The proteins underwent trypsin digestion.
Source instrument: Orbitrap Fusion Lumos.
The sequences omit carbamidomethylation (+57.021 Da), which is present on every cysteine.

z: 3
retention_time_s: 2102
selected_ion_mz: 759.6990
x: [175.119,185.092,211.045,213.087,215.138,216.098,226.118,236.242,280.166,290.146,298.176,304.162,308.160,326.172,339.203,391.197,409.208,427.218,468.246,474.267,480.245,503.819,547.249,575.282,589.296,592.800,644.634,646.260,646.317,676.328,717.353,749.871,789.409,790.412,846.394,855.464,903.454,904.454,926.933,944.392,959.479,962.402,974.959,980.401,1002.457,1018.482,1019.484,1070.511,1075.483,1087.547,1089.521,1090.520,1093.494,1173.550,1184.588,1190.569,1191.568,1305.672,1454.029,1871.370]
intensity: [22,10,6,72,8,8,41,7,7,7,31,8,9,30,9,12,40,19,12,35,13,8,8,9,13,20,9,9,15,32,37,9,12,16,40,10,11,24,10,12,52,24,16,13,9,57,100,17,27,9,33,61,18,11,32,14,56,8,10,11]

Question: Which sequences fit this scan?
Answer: ESYFHNTTIPQIEAVQEDR
Certainty: confident

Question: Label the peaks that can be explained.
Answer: 175.119 y1 | 290.146 y2 | 547.249 y4 | 646.317 y5 | 717.353 y6 | 846.394 y7 | 959.479 y8 | 480.245 y8(2+) | 1087.547 y9 | 1184.588 y10 | 592.800 y10(2+) | 980.401 b8 | 1093.494 b9 | 1070.511 y9-NH3 | 646.260 b5-H2O | 962.402 b8-H2O | 1075.483 b9-H2O | 339.203 int. IPQ | 468.246 int. PQIE

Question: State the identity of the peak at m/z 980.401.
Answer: That peak, m/z 980.401, is b8: the first 8 residues (ESYFHNTT), charge 1+.